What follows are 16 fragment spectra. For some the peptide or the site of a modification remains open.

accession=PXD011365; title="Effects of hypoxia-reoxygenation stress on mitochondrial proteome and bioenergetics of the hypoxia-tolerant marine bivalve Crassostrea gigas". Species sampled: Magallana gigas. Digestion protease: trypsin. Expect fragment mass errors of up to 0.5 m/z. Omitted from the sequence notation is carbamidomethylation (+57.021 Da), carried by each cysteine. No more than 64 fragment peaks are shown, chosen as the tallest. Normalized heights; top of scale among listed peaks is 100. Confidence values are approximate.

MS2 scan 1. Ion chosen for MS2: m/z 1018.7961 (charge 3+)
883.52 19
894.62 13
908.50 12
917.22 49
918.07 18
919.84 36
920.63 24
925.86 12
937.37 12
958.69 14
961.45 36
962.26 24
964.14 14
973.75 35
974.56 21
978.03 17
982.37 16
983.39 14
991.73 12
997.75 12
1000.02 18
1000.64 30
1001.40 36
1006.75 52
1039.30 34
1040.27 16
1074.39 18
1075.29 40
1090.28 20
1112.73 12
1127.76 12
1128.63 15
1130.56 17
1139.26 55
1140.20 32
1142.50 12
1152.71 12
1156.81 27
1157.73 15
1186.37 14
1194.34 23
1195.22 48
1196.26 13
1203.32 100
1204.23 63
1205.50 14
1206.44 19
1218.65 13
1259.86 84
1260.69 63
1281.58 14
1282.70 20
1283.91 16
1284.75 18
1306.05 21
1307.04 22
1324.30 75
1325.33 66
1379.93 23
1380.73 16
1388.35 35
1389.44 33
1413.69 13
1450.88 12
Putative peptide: unassigned

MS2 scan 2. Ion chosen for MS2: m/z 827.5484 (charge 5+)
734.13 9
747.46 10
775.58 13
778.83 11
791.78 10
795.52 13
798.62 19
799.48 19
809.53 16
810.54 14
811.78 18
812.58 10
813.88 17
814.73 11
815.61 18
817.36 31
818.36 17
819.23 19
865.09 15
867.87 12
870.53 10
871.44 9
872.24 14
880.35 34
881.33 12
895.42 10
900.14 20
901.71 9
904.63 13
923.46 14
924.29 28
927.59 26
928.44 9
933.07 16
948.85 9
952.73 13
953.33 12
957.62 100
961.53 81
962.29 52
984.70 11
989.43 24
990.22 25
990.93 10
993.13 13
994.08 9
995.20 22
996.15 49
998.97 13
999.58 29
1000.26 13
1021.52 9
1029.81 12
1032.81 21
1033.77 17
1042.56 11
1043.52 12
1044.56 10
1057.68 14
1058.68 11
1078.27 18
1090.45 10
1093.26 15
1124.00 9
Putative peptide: unknown

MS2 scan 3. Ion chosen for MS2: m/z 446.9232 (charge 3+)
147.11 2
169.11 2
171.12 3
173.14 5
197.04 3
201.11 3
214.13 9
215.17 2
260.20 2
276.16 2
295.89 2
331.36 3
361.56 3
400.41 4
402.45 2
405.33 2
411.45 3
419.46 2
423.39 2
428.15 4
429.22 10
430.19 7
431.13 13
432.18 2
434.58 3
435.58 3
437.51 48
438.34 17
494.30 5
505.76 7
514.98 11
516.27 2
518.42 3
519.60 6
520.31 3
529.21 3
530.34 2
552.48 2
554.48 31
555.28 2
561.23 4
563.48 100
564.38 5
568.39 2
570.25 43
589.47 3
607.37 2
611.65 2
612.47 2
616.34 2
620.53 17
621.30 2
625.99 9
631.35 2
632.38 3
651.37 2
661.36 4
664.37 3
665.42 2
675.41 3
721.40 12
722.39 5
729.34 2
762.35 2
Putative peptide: VNPHGINLYIAK
Match confidence: 0.98
Peak labels: 563.48: y10++, 620.53: y11++, 431.13: b4-NH3, 721.40: y6, 514.98: y9++, 214.13: b2, 494.30: y4, 722.39: y6 M+1, 331.36: y3, 432.18: b4-NH3 M+1, 147.11: y1

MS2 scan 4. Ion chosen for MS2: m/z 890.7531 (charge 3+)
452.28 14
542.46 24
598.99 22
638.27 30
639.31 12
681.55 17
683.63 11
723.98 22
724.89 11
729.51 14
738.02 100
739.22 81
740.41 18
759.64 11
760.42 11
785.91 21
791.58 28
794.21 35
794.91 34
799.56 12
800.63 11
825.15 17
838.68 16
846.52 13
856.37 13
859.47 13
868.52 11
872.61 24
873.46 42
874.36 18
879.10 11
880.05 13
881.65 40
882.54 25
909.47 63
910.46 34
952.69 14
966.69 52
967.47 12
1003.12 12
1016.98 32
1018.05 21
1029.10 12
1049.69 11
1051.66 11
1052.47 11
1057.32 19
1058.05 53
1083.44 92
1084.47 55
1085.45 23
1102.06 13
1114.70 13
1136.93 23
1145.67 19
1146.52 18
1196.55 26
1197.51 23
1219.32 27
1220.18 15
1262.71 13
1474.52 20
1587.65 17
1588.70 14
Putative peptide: no confident match

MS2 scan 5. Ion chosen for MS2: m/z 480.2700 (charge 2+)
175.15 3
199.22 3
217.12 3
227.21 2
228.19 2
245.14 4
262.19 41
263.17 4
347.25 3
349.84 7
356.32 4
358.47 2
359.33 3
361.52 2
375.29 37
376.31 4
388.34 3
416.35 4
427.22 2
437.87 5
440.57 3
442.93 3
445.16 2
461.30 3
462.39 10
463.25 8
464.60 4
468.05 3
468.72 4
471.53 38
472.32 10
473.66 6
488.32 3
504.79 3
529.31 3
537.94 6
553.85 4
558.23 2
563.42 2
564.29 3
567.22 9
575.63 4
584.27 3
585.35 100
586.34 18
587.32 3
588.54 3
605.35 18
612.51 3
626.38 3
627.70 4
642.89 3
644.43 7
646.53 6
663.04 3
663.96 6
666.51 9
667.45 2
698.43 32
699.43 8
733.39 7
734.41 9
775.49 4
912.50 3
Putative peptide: FNLPEALR
Match confidence: 0.75
Also possible: anything else (0.25)
Peak labels: 585.35: y5, 262.19: b2, 471.53: precursor-H2O++, 375.29: b3, 698.43: y6, 586.34: y5 M+1, 699.43: y6 M+1, 644.43: a6, 376.31: b3 M+1, 245.14: b2-NH3, 488.32: y4, 359.33: y3, 175.15: y1, 347.25: a3, 584.27: b5-NH3

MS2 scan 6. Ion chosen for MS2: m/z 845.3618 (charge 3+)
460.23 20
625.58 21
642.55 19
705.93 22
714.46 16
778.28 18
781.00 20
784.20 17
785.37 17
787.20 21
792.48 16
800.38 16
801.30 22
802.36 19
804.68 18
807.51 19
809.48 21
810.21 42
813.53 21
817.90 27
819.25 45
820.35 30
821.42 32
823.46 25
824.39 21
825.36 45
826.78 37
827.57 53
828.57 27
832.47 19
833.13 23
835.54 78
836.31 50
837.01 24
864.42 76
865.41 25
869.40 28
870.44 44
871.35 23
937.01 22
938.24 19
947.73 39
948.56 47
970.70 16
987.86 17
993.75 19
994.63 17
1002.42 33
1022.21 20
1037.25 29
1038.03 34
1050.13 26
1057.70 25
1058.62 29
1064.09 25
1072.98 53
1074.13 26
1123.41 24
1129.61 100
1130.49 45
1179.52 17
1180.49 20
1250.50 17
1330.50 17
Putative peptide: unknown

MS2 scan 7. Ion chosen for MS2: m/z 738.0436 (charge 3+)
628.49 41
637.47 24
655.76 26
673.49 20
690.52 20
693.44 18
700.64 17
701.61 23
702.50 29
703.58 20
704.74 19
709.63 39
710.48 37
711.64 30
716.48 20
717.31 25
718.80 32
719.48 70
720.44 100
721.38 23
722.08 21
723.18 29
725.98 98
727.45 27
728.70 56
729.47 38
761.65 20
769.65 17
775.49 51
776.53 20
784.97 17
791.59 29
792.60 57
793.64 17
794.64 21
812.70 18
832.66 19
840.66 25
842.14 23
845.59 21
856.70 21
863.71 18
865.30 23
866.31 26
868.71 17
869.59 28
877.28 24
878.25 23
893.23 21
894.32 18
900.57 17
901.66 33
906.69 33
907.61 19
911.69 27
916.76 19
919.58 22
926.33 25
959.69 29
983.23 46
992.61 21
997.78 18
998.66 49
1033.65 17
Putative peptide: not identified

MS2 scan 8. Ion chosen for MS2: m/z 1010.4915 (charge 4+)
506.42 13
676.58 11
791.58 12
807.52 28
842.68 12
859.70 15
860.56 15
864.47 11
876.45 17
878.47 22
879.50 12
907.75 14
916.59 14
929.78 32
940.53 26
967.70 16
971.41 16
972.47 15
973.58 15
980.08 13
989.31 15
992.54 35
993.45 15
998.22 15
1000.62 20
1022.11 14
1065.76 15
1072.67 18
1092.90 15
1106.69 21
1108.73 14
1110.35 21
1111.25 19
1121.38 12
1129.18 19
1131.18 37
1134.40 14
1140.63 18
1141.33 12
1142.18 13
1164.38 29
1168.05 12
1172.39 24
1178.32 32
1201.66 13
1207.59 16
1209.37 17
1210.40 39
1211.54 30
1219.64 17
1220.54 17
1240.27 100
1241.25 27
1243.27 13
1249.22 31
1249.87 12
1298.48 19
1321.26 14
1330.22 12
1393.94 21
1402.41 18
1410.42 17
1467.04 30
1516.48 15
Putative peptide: unassigned

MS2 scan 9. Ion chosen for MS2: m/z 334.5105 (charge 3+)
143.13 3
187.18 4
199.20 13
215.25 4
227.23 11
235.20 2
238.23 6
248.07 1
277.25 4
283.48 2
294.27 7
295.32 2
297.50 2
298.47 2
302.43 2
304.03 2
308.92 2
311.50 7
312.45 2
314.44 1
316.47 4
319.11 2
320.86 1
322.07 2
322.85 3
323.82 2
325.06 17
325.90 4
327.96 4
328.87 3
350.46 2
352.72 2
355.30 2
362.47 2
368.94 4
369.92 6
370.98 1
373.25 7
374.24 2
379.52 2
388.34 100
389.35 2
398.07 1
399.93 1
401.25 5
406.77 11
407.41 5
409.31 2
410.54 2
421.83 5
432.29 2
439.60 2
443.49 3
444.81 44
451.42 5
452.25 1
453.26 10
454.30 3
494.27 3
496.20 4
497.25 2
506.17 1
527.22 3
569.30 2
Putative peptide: ILANDYHR
Match confidence: 0.85
Also possible: anything else (0.15)
Peak labels: 388.34: y6++, 444.81: y7++, 199.20: a2, 227.23: b2, 527.22: b5

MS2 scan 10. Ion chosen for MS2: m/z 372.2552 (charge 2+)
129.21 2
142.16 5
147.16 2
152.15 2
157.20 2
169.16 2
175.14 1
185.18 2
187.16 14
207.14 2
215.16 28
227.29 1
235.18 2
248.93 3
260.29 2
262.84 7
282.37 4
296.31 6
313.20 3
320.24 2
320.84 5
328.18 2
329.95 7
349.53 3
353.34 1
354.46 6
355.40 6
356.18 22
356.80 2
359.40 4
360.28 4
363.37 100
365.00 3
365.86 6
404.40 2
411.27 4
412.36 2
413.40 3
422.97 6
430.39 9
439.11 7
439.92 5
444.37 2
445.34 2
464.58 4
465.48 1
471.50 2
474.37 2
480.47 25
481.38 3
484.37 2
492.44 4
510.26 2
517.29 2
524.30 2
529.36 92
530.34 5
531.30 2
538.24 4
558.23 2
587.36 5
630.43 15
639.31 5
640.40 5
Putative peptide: LTVAVLK
Match confidence: 0.95
Peak labels: 363.37: precursor-H2O++, 529.36: y5, 215.16: b2, 630.43: y6, 187.16: a2, 430.39: y4, 296.31: b3-H2O, 530.34: y5 M+1, 359.40: y3, 147.16: y1

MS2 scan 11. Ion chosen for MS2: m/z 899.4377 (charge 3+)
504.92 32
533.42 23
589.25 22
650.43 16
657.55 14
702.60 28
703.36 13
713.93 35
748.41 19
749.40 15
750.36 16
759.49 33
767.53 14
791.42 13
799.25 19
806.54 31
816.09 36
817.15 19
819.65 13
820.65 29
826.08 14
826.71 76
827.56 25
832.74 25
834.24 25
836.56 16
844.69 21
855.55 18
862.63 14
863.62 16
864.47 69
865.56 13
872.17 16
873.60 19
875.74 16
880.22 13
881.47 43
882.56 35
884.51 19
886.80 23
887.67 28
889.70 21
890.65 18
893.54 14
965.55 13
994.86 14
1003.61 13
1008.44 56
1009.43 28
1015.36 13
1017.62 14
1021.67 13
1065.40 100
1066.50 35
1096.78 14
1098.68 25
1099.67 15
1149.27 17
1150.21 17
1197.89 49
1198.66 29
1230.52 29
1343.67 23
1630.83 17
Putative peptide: not identified

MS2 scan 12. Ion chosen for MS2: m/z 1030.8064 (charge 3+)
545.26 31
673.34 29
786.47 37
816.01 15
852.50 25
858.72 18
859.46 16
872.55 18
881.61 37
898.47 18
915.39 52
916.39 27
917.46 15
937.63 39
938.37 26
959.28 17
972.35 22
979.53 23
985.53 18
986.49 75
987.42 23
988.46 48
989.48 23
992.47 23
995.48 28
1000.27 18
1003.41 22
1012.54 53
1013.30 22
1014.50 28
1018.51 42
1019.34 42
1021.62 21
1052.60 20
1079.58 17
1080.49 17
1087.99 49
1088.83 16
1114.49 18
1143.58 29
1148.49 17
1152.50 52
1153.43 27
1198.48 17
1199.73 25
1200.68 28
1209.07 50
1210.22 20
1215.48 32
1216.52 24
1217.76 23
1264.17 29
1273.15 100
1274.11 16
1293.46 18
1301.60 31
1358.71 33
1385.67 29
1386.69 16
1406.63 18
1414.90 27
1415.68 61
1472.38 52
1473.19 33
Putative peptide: unknown

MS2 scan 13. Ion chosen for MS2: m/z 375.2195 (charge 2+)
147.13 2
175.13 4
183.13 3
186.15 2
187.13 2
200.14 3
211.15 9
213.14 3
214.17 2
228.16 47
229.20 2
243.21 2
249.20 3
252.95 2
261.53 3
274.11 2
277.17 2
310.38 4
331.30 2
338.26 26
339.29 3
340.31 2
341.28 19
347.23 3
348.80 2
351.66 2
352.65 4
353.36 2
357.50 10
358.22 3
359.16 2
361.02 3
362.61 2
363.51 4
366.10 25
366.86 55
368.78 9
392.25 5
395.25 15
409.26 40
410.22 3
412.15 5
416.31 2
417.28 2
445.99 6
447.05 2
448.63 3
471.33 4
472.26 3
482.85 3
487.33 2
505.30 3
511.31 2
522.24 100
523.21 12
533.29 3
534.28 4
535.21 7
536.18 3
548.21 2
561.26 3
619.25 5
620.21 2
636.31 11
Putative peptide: none found

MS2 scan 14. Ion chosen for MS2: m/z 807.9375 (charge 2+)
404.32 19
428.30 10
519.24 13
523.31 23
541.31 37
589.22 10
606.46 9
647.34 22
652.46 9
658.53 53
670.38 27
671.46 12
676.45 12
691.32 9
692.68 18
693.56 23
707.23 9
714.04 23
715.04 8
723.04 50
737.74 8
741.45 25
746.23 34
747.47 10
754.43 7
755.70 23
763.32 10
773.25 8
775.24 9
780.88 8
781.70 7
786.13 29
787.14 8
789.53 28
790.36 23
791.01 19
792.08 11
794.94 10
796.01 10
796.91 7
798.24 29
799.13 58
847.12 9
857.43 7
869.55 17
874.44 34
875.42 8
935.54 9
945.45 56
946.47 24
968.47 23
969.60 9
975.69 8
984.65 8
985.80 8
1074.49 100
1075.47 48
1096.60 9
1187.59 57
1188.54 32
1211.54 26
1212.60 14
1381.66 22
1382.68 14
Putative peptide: WLVLRNWQWWK
Match confidence: 0.30
Also possible: anything else (0.70)
Peak labels: 799.13: precursor-H2O++, 658.53: y9++, 968.47: b7, 647.34: y4, 519.24: y3, 1096.60: b8, 969.60: b7 M+1, 754.43: a6

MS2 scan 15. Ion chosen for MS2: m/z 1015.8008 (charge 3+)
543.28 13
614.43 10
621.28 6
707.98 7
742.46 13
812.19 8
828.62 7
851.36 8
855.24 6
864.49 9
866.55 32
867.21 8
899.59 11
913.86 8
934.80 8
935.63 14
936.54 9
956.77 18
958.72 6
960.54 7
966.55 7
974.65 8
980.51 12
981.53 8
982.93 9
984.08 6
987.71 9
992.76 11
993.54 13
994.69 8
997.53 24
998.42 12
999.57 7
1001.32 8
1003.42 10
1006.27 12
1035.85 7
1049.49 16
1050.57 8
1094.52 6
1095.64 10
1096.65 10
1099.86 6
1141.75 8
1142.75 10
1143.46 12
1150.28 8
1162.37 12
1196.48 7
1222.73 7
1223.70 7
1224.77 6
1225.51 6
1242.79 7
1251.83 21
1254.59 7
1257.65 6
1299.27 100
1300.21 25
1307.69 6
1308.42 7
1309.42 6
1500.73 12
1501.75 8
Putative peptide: no peptide assigned

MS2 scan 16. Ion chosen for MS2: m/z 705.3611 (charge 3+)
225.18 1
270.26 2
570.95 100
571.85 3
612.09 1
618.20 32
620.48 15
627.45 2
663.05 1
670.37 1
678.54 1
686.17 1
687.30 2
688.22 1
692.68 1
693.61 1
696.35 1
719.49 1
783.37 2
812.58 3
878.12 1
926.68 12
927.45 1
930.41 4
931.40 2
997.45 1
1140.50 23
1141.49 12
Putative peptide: unidentified